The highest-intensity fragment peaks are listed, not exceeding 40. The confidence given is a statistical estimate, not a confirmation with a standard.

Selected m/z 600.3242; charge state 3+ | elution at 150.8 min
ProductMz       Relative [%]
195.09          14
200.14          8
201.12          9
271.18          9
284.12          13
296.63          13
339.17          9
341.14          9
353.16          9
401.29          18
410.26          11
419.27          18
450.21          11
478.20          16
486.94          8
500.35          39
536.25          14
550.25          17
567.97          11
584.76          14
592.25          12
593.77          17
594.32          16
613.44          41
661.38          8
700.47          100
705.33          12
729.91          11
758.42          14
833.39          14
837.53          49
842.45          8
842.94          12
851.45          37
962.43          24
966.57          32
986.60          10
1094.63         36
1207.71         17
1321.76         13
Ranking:
* PGEGHNLQEHSIVLIR - 0.99
Modifications: none; Molecular formula: C78H127N25O24; Mass error: +1.2 ppm; Bond coverage: 12 of 15; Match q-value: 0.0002; Taxon: Chlorobaculum tepidum; Neutral mass: 1797.951 Da; Order taken from the database: G2-E3, L14-R16
Identified fragments:
mz,ion
195.09,int GH
201.12,int SI
271.18,y2-NH3
284.12,b3
296.63,b6^2
341.14,b4
401.29,y3
410.26,y7-H2O^2
419.27,y7^2
450.21,a5
478.20,b5
500.35,y4
550.25,b10^2
567.97,y15^3
584.76,b11-H2O^2
592.25,b6
593.77,b11^2
594.32,parent-H2O^3
613.44,y5
661.38,y11^2
700.47,y6
705.33,b7
729.91,y12^2
758.42,y13^2
833.39,b8
837.53,y7
842.45,y15-H2O^2
842.94,y15-NH3^2
851.45,y15^2
962.43,b9
966.57,y8
1094.63,y9
1207.71,y10
1321.76,y11

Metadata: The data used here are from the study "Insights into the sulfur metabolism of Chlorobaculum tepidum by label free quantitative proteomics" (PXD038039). The sample under study is from Chlorobaculum tepidum TLS. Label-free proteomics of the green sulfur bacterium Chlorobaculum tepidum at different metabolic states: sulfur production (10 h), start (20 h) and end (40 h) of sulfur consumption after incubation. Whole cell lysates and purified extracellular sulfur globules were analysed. Experimental condition: material: whole cell lysate; time: 20 hours post incubation. Protease used: trypsin. Acquired with HCD fragmentation.